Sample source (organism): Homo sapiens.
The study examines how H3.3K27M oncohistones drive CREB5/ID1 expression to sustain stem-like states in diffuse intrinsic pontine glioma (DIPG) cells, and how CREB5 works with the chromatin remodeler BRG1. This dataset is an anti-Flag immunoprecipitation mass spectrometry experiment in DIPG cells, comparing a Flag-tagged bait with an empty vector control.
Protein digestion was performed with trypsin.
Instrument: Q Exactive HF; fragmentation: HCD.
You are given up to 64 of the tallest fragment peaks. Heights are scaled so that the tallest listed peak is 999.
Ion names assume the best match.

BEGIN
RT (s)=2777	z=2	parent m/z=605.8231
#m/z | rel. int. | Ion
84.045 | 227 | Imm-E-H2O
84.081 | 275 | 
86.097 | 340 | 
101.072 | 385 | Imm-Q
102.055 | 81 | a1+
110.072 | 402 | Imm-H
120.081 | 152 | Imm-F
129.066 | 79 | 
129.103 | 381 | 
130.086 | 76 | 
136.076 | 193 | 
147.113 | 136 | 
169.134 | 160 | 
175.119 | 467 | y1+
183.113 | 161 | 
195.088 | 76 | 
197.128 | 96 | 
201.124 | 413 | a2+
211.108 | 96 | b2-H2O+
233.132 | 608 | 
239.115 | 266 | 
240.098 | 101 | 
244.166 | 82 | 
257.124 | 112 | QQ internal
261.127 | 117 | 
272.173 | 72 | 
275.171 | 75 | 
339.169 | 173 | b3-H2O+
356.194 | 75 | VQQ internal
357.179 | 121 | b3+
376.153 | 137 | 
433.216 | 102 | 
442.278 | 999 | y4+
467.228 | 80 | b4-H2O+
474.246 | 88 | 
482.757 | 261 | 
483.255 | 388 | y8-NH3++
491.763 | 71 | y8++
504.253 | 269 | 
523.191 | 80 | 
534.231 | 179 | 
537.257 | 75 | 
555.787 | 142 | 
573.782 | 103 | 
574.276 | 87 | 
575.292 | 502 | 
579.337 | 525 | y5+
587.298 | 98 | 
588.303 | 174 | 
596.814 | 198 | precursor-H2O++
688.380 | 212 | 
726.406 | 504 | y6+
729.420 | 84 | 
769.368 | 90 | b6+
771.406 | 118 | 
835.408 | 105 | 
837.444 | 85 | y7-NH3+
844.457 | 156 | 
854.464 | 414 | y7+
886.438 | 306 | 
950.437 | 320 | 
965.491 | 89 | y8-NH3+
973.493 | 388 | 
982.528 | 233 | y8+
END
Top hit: EVQQFHPAVR [confident]
PTMs: none; Chemical formula: C54H83N17O15; Monoisotopic mass: 1209.6255 Da; Precursor error: +5.1 ppm; Taxon: Homo sapiens; Residues whose order the peaks leave open: E1-V2, P7-V9